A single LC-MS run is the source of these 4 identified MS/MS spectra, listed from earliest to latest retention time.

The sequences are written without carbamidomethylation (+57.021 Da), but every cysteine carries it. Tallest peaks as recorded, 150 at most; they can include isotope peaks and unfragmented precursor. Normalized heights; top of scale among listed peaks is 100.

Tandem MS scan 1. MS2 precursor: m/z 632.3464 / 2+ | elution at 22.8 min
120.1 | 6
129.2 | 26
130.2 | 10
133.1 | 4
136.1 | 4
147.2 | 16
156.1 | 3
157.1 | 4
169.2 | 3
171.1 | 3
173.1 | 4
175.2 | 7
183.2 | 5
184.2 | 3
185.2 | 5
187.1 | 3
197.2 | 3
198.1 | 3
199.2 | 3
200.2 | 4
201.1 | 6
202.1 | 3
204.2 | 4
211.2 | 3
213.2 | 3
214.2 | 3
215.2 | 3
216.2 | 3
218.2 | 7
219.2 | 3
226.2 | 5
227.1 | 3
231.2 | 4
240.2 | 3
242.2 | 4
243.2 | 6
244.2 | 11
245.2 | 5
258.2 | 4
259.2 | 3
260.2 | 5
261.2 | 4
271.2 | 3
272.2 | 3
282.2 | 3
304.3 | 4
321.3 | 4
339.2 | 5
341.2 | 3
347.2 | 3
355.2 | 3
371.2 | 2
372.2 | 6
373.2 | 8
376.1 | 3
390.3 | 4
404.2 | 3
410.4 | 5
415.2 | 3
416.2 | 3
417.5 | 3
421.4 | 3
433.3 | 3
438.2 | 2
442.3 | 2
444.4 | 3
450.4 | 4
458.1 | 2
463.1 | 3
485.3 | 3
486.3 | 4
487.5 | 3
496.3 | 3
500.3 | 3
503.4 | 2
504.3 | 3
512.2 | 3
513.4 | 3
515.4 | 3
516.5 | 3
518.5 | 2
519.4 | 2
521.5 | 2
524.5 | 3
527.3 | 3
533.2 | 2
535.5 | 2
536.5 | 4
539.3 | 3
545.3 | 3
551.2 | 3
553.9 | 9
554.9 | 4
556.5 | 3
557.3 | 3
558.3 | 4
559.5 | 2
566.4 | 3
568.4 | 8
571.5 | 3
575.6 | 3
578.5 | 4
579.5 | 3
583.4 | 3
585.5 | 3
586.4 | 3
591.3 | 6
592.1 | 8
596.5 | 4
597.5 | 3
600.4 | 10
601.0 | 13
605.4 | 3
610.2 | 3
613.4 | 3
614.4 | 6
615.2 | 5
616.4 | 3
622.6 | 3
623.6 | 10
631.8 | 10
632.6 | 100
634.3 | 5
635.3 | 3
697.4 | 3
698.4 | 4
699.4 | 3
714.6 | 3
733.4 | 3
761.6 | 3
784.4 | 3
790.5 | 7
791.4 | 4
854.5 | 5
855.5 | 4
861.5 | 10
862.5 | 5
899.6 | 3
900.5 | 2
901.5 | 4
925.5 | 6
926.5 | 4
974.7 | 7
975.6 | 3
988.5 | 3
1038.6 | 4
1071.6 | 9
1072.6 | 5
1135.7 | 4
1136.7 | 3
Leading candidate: KPLAGVTFQM[Oxidation]R
Confidence: 0.90
Mods: oxidation on M10
Backbone bonds with an ion: 6 of 10
Residues the ladder does not order: G5-V6, T7-M10
Interpreted peaks: y1 (175.2), y5 (698.4), y7 (854.5), y9 (1038.6), y10 (1135.7), y10++ (568.4), b2 (226.2), b3 (339.2), b4 (410.4), b6 (566.4), b3-H2O (321.3), b10-H2O (1071.6), p-H2O++ (623.6), Imm-F (120.1), y5 iso1 (699.4), y7 iso1 (855.5), y10 iso1 (1136.7)

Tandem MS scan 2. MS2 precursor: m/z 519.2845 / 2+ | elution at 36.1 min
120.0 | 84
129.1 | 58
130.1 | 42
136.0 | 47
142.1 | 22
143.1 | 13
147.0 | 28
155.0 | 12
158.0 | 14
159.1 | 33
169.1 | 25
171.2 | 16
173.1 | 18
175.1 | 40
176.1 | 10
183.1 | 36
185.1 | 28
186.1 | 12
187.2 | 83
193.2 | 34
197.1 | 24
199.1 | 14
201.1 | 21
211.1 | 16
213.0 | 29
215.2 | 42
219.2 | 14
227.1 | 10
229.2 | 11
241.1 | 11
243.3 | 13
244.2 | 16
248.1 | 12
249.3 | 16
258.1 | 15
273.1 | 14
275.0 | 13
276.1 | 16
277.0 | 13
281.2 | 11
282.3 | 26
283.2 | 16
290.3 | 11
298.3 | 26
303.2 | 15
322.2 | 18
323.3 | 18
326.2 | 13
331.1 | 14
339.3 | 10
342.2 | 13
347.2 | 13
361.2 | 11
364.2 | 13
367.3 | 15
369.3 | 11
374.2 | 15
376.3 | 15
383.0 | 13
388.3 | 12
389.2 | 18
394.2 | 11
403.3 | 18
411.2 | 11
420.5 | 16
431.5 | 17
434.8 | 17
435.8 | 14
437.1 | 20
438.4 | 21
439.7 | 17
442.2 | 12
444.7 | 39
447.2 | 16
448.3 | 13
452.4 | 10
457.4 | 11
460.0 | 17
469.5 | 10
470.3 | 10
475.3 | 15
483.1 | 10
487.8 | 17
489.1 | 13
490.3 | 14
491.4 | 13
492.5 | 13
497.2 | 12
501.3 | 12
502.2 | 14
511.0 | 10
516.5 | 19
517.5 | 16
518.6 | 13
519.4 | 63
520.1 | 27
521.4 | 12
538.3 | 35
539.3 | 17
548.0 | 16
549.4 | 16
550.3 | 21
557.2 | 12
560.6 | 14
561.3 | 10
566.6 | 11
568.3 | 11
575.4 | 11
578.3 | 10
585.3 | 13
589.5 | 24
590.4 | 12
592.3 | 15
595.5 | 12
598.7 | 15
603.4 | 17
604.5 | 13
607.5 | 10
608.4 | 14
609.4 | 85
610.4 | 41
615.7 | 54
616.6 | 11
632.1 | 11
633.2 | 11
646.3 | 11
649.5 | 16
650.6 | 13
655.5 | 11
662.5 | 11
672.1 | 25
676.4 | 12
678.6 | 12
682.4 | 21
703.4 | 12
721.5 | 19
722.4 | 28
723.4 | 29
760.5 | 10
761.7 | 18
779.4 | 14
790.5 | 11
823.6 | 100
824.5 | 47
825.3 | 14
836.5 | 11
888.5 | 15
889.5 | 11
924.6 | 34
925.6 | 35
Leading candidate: ITTLATFDR
Confidence: 0.98
Mods: none
Backbone bonds with an ion: 7 of 8
Residues the ladder does not order: T6-F7
Interpreted peaks: y1 (175.1), y2 (290.3), y4 (538.3), y5 (609.4), y6 (722.4), y7 (823.6), y8 (924.6), b2 (215.2), b3-H2O (298.3), a2 (187.2), Imm-F (120.0), y5 iso1 (610.4), y7 iso1 (824.5)

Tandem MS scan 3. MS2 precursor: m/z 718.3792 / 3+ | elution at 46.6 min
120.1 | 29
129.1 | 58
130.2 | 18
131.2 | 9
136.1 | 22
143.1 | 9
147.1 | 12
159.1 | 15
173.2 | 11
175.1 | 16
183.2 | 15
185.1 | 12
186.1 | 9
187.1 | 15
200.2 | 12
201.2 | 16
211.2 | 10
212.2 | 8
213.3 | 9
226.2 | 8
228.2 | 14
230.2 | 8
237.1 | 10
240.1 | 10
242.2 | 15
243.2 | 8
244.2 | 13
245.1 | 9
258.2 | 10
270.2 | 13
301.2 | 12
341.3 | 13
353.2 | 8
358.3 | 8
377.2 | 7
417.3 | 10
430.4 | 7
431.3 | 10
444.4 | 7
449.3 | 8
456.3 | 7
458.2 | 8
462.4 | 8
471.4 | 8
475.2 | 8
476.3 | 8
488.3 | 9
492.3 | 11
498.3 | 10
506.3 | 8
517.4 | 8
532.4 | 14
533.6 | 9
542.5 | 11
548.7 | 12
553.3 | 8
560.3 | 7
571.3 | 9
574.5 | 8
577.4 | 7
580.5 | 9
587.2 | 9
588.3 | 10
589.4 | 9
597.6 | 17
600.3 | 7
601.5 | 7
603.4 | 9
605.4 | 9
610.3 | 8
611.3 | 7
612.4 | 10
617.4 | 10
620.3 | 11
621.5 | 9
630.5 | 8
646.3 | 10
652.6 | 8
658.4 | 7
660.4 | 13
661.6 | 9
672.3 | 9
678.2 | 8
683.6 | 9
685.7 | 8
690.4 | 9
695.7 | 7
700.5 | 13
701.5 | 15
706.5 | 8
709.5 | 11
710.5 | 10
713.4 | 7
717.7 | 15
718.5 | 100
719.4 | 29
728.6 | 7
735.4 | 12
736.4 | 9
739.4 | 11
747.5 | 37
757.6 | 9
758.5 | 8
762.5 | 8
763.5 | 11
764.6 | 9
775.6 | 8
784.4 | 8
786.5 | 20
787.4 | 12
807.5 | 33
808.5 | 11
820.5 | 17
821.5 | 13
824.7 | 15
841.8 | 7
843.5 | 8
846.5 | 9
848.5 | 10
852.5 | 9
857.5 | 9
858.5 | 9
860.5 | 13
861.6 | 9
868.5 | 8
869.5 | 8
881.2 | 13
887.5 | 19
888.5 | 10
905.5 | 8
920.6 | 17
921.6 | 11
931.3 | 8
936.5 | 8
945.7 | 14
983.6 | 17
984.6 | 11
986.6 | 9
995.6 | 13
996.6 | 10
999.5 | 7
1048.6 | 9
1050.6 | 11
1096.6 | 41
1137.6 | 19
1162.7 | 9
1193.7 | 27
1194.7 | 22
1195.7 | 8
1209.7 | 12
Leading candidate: YTKLVEEKNQLFQDLER
Confidence: 0.99
Mods: none
Backbone bonds with an ion: 12 of 16
Residues the ladder does not order: T2-K3, E6-K8, L15-E16
Interpreted peaks: y1 (175.1), y3 (417.3), y4 (532.4), y5 (660.4), y6 (807.5), y7 (920.6), y8 (1048.6), y9 (1162.7), y13++ (824.7), y14++ (881.2), y16++ (995.6), b4 (506.3), b5 (605.4), b12++ (747.5), a2 (237.1), Imm-F (120.1), Imm-Y (136.1), y6 iso1 (808.5), y7 iso1 (921.6)

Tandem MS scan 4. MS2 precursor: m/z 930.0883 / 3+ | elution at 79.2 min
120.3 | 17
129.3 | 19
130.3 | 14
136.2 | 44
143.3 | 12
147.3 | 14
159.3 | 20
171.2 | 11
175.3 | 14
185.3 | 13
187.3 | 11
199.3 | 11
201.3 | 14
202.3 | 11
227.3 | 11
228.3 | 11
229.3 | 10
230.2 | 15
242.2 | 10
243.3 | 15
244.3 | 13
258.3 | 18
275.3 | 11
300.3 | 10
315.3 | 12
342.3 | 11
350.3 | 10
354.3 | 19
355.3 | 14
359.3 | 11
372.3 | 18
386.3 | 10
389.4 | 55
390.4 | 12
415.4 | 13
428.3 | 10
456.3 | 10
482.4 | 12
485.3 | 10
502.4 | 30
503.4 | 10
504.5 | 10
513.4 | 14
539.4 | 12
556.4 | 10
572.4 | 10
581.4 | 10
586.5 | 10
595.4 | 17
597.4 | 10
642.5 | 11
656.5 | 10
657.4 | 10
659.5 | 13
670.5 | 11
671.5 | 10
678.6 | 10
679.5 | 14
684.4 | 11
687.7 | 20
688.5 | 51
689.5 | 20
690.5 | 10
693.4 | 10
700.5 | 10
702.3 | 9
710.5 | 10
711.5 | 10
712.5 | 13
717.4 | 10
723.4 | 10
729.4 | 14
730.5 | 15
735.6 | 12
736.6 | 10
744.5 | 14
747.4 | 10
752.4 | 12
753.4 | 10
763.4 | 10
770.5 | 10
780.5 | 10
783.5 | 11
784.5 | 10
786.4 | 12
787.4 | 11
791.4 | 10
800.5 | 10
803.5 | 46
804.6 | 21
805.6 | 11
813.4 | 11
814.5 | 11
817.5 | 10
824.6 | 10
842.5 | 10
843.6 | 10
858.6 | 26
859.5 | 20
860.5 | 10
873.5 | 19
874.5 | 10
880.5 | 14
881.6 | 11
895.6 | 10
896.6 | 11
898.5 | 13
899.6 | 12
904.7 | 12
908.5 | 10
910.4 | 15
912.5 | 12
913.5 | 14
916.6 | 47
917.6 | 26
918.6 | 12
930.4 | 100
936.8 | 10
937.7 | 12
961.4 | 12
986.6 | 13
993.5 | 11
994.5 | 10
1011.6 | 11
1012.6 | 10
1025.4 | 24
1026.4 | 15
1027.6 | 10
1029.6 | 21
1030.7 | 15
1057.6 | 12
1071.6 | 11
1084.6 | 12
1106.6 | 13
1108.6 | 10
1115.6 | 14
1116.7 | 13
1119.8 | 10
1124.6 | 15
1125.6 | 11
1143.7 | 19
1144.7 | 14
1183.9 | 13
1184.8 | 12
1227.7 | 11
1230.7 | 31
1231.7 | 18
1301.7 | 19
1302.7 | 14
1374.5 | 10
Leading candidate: DNEKM[Oxidation]M[Oxidation]EDYEGLASNLLDWINQK
Confidence: 0.99
Mods: oxidation on M5 and oxidation on M6
Backbone bonds with an ion: 16 of 22
Residues the ladder does not order: D1-N2, E3-E7, Y9-E10
Interpreted peaks: y1 (147.3), y2 (275.3), y3 (389.4), y4 (502.4), y5 (688.5), y6 (803.5), y7 (916.6), y8 (1029.6), y9 (1143.7), y10 (1230.7), y11 (1301.7), b2 (230.2), b7 (910.4), b8 (1025.4), b8++ (513.4), b10++ (659.5), b11 (1374.5), b11++ (687.7), b12++ (744.5), b15++ (880.5), b17++ (993.5), y4-NH3 (485.3), y5-H2O (670.5), y7-H2O (898.5), y8-H2O (1011.6), b6-H2O (763.4), Imm-Y (136.2), Imm-W (159.3), y3 iso1 (390.4), y4 iso1 (503.4), y5 iso1 (689.5), y6 iso1 (804.6), y7 iso1 (917.6), b8 iso1 (1026.4), y8 iso1 (1030.7), y9 iso1 (1144.7), y10 iso1 (1231.7), y11 iso1 (1302.7)

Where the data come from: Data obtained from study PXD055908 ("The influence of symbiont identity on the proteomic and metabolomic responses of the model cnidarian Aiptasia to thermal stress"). The specimen is from Exaiptasia diaphana. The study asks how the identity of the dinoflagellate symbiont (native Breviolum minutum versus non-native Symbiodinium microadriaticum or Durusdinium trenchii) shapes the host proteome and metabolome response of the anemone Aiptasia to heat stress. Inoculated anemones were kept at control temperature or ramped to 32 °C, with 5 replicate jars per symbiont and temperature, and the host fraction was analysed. The sample: material: host tissue fraction (symbionts removed). Proteins were cut into peptides with trypsin. Tandem mass spectra were obtained on Orbitrap Fusion Lumos by means of HCD fragmentation. MS2 resolution: low (0.5 m/z tolerance).